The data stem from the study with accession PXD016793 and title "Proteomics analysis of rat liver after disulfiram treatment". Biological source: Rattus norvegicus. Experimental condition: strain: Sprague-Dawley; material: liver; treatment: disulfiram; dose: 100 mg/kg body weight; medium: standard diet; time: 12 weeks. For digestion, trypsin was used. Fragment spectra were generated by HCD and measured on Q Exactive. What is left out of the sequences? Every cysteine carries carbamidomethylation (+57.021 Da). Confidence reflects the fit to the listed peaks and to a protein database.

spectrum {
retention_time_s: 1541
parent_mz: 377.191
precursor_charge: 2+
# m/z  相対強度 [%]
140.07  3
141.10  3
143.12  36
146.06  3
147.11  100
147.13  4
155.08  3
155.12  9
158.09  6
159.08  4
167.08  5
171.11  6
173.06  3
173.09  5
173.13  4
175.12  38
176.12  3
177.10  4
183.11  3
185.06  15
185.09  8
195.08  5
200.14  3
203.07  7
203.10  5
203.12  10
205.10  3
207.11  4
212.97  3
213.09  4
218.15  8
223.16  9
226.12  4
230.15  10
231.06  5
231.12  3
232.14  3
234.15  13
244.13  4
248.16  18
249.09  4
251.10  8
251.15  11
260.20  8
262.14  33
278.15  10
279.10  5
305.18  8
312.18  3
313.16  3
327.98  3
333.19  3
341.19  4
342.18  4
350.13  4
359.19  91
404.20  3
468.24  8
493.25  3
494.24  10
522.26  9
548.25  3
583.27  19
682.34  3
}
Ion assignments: 147.11 [y1 +K]; 234.15 [y2 +S]; 305.18 [y3 +A]; 468.24 [y4 +Y]; 583.27 [y5 +D]; 682.34 [y6 +V]; 171.11 [b2 +AV]; 143.12 [a2]; 350.13 [int. DYA]
Putative peptide: AVDYASK
Confidence: probable, 90%
Modifications: none; Calculated monoisotopic mass: 752.3705 Da; Cleavages seen: 6 of 6; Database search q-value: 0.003; Organism: Rattus norvegicus